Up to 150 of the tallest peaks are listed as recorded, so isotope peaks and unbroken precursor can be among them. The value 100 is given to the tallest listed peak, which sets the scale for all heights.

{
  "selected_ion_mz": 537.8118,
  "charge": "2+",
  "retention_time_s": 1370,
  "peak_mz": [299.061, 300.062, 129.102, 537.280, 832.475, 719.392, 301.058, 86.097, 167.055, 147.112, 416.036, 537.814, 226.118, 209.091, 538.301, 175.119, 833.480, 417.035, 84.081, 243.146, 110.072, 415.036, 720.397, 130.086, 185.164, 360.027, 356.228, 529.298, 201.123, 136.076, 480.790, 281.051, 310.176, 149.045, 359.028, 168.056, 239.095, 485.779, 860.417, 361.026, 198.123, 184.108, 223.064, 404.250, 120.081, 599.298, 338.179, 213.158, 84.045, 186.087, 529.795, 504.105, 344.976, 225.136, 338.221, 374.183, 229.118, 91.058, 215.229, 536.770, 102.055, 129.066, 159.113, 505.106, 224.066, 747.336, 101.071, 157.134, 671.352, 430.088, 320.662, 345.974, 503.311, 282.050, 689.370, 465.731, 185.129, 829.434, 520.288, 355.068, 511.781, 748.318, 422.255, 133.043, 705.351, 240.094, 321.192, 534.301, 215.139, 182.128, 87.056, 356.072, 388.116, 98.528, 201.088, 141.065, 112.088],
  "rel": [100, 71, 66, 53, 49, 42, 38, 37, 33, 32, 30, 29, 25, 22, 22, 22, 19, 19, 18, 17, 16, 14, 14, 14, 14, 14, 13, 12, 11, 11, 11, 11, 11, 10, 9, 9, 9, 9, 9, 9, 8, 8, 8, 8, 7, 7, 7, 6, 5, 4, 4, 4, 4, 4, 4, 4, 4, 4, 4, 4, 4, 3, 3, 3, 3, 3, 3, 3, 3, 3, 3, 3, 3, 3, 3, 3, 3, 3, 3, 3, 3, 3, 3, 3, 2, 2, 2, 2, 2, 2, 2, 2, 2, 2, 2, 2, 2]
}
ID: NKLSEVTGVK
Assignment confidence: secure, 99%
Molecular formula: C46H83N13O16
Calculated mass: 1073.6081 Da
Intensity explained: 34%
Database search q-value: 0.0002
From protein: Ubiquitin thioesterase OTU (100122756, A0A7M7TES3)
Location: 31-40
Stretches of unproven order: S4-E5, T7-G8
Peak assignments: [(84.045, "imm E-H2O"), (84.081, "imm K-NH3"), (86.097, "imm L/I"), (87.056, "a1"), (102.055, "imm E"), (129.102, "y1-H2O"), (130.086, "y1-NH3"), (147.112, "y1"), (225.136, "b2-H2O"), (226.118, "b2-NH3"), (243.146, "b2"), (338.221, "b3-H2O"), (356.228, "b3"), (404.250, "y4"), (480.790, "y9 2+"), (503.311, "y5"), (529.298, "prec-NH3 2+"), (529.795, "prec-NH3 2+ iso1"), (719.392, "y7"), (720.397, "y7 iso1"), (829.434, "b8"), (832.475, "y8"), (833.480, "y8 iso1")]

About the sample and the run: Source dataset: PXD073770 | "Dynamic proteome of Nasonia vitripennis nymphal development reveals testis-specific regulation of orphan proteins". Sample species: Nasonia vitripennis. Digestion protease: trypsin. Instrument = Q Exactive HF.